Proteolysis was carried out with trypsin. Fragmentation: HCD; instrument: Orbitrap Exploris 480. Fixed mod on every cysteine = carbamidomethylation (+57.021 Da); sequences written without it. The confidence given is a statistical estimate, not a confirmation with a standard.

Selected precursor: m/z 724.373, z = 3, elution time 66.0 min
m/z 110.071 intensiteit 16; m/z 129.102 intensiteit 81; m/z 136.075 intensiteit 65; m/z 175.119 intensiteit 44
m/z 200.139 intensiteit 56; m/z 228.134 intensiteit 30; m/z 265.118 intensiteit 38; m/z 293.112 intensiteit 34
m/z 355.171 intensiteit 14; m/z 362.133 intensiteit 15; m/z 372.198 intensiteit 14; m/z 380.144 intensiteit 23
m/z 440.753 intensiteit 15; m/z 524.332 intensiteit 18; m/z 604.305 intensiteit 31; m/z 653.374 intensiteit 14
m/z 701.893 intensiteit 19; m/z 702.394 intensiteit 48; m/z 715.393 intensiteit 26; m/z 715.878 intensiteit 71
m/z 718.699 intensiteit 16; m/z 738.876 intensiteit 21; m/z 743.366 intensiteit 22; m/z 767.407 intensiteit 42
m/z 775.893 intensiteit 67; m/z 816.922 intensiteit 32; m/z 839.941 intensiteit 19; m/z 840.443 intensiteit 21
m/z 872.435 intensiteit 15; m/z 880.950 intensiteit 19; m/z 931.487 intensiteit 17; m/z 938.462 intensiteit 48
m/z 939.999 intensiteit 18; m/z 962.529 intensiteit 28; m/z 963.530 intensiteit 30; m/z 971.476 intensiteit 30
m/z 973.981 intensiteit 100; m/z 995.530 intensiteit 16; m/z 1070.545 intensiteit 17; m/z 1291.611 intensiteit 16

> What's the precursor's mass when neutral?
Mass (neutral) 2170.097 Da, computed as (m/z − 1.00728) × 3.

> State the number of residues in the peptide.
Peptide length = 18 residues.

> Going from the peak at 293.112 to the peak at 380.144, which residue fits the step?
Spacing 87.032 -> serine (S), residue mass 87.032.

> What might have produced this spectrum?
YESLKPLTDEDLNEHIVR
Est. probability: 0.99

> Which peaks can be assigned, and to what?
175.119: y1
524.332: y4
653.374: y5
767.407: y6
440.753: y7 2+
995.530: y8
775.893: y13 2+
839.941: y14 2+
939.999: y16 2+
293.112: b2
380.144: b3
1291.611: b11
931.487: y16-NH3 2+
362.133: b3-H2O
265.118: a2
718.699: prec-NH3 3+
200.139: int. LN-CO
228.134: int. LN
110.071: immonium H
136.075: immonium Y
840.443: y14 2+ isotope

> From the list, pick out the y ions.
y1, y4, y5, y6, y7, y8, y13, y14 and y16.

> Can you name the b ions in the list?
b2, b3 and b11.

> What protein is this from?
Glucose-6-phosphate 1-dehydrogenase (zwf, A0A139KYW3, Bacteroides intestinalis), residues 276 to 293.

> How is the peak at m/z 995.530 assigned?
m/z 995.530 = y8; the last 8 residues (DLNEHIVR), charge 1+.